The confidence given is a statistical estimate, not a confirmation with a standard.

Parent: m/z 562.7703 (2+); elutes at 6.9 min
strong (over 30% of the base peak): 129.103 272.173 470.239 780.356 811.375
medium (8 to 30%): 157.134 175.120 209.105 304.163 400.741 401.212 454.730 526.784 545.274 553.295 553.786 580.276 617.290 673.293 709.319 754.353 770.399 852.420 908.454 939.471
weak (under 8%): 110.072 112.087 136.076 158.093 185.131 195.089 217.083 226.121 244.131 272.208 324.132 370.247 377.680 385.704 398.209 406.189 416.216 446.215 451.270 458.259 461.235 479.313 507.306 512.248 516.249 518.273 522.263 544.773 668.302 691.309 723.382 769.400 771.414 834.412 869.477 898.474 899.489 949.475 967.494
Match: TDKAEFEER - 0.99
Mods: none
Formula: C47H73N13O19
Monoisotopic mass: 1123.5146 Da
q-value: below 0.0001
Organism: Acididesulfobacillus acetoxydans
Neutral mass: 1123.526 Da
Peak identities: 175.120 is y1; 304.163 is y2; 580.276 is y4; 709.319 is y5; 780.356 is y6; 908.454 is y7; 454.730 is y7^2; 512.248 is y8^2; 217.083 is b2; 416.216 is b4; 158.093 is y1-NH3; 691.309 is y5-H2O; 446.215 is y7-NH3^2; 398.209 is b4-H2O; 112.087 is imm. R-NH3

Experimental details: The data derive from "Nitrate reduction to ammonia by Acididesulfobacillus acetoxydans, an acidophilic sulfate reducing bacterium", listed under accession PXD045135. The sample was obtained from Acididesulfobacillus acetoxydans. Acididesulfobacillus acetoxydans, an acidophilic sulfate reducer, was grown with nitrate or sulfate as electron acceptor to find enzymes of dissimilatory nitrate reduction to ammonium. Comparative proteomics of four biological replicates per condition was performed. Sample details: strain: DSM 29876; material: cells; medium: anoxic basal medium with glycerol and yeast extract; time: mid-exponential phase; treatment: nitrate as electron acceptor (20 mM nitrate). The digest was prepared with trypsin. The peptide ions were fragmented by HCD; the mass spectrometer was Orbitrap Exploris 480.